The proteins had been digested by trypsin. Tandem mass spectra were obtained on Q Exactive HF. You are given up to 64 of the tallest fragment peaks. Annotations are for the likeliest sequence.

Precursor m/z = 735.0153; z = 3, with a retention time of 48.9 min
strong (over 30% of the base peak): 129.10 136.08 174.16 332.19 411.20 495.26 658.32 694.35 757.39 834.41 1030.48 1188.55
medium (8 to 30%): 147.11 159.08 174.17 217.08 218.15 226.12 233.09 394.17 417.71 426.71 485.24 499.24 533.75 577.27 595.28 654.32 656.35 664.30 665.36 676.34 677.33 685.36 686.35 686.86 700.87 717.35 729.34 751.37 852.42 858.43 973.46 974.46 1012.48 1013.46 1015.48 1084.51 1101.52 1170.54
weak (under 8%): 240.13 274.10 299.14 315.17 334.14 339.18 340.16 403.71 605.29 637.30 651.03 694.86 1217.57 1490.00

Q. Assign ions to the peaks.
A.
147.11  y1
218.15  y2
332.19  y3
495.26  y4
658.32  y5
757.39  y6
858.43  y7
973.46  y8
1030.48  y9
1101.52  y10
1188.55  y11
226.12  b3
340.16  b4
411.20  b5
595.28  b7
694.35  b8
751.37  b9
852.42  b10
1015.48  b11
129.10  y1-H2O
315.17  y3-NH3
1012.48  y9-H2O
1013.46  y9-NH3
1170.54  y11-H2O
394.17  b5-NH3
577.27  b7-H2O
676.34  b8-H2O
677.33  b8-NH3
834.41  b10-H2O
1084.51  b12-H2O
729.34  precursor-NH3+++
159.08  GT internal
217.08  DT internal
274.10  GDT internal
605.29  PSVGTY internal
136.08  immonium Y
974.46  y8 isotope

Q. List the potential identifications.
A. PAGNAPSVGTYSAGDTVYYNAK
Certainty: very high
Runners-up: none in contention